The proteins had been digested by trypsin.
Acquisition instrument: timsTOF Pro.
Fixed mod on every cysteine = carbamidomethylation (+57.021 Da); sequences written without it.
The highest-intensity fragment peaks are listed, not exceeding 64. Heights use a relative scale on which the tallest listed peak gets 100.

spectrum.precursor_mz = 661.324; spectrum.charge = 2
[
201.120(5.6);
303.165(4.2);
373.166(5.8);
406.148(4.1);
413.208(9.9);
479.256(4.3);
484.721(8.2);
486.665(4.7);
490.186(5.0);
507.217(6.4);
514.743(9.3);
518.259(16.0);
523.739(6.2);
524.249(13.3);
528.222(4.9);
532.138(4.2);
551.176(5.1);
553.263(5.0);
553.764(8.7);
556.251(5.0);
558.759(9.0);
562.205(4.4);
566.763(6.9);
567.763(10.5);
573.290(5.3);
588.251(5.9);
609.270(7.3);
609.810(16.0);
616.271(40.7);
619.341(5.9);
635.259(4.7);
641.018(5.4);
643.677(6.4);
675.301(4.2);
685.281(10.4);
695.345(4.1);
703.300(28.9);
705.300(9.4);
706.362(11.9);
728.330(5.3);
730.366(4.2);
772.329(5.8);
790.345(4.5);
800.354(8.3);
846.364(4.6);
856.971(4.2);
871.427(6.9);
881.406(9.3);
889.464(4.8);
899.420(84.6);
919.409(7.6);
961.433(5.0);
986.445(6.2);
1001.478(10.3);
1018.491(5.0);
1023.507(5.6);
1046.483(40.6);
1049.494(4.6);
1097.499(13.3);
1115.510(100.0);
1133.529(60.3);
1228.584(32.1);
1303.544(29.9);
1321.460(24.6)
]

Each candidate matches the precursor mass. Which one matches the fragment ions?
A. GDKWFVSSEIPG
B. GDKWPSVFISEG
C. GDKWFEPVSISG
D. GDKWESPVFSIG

Option: D; peptide: GDKWESPVFSIG. b and y ions matched to peaks: 0 for A, 0 for B, 1 for C and 7 for D.

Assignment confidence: very strong
Ion assignments:
ion	m/z
int. SI	201.120
b9-H2O++	514.743
b9++	523.739
b5	616.271
y6	619.341
a6	675.301
b6-H2O	685.281
b6	703.300
y7	706.362
b7	800.354
a8	871.427
b8-H2O	881.406
b8	899.420
a9	1018.491
b9	1046.483
b10-H2O	1115.510
b10	1133.529
b11-H2O	1228.584